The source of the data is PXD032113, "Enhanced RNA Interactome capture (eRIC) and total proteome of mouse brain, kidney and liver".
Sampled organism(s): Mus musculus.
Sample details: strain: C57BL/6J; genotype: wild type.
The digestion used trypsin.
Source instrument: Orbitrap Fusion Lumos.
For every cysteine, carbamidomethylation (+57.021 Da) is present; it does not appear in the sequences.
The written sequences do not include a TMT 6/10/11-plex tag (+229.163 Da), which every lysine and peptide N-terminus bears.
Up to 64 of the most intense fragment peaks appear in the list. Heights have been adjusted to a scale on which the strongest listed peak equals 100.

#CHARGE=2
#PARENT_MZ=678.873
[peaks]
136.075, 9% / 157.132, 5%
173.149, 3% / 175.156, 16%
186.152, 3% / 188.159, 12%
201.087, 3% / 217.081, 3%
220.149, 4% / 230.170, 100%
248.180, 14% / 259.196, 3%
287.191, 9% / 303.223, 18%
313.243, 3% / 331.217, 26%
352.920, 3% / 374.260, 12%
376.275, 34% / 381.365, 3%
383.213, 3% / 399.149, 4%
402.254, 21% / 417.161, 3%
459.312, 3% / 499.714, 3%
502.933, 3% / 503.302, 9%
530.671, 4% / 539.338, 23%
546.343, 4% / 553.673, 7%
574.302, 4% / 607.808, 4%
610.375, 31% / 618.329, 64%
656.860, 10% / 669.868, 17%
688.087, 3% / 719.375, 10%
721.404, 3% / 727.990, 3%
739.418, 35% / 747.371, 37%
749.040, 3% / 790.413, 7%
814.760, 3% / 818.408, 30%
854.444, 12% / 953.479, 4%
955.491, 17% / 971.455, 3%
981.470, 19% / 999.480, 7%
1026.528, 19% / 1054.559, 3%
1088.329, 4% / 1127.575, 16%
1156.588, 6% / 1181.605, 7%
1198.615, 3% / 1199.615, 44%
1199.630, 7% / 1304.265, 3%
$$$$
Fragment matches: y1 +K (376.275), y2 +Y (539.338), y3 +A (610.375), y4 +E (739.418), y5 +D (854.444), y6 +T (955.491), y7 +A (1026.528), b1 +T (331.217), b2 +A (402.254), b3 +T (503.302), b4 +D (618.329), b5 +E (747.371), b6 +A (818.408), b7 +Y (981.470), y4-H2O (721.404), a1 (303.223), a2 (374.260), a5 (719.375), a6 (790.413), a7 (953.479), precursor-H2O^2 (669.868), internal EA (201.087), internal TD (217.081), internal ATDE (417.161), Imm-Y (136.075), whole tag (230.170)
Putative peptide: TATDEAYK (confidence 99%)
Elemental formula: C54[13C]8H99N11[15N]2O20
Matched intensity: 70%
Bond coverage: 7 of 7
Observed mass: 1355.731 Da
Stretches of unproven order: none